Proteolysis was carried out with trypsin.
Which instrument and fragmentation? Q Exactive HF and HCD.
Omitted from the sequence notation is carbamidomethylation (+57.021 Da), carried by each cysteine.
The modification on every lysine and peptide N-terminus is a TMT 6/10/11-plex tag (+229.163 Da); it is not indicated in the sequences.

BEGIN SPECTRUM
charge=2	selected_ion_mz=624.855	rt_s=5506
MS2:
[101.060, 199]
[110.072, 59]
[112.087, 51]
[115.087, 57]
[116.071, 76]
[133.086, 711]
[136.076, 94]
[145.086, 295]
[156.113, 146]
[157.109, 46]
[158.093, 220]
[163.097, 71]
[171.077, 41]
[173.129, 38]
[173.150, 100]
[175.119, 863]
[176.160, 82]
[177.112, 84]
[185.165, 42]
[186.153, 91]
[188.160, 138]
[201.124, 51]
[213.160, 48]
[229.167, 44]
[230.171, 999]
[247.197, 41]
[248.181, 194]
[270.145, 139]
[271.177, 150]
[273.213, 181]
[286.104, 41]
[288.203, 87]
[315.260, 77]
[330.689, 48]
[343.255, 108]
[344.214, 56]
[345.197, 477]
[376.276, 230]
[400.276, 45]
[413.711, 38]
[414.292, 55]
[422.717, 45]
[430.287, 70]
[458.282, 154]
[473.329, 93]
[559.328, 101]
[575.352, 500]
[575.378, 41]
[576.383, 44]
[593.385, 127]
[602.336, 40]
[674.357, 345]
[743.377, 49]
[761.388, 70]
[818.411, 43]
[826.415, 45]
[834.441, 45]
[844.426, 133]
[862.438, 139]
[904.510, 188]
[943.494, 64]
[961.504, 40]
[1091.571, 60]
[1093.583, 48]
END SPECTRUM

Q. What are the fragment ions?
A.
- y_1 +R, 175.119
- y_2 +L, 288.203
- y_5 +STV, 575.352
- y_8 +LTD, 904.510
- b_1 +D, 345.197
- b_2 +L, 458.282
- b_3 +T, 559.328
- b_4 +D, 674.357
- b_5 +S, 761.388
- b_6 +T, 862.438
- b_7 +V, 961.504
- y_1-H2O, 157.109
- y_1-NH3, 158.093
- y_2-NH3, 271.177
- b_5-H2O, 743.377
- b_6-H2O, 844.426
- b_7-H2O, 943.494
- a_2, 430.287
- a_6, 834.441
- int TV-CO, 173.129
- int VL-CO, 185.165
- int TV, 201.124
- int VL, 213.160
- immonium R-NH3, 112.087
- intact tag, 230.171

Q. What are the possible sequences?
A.
1. DLTDSTVLR | 99%

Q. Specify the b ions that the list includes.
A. b1, b2, b3, b4, b5, b6 and b7.

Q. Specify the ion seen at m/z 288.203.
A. The peak at m/z 288.203 is assigned to y_2, which represents the last 2 residues (LR), charge 1+.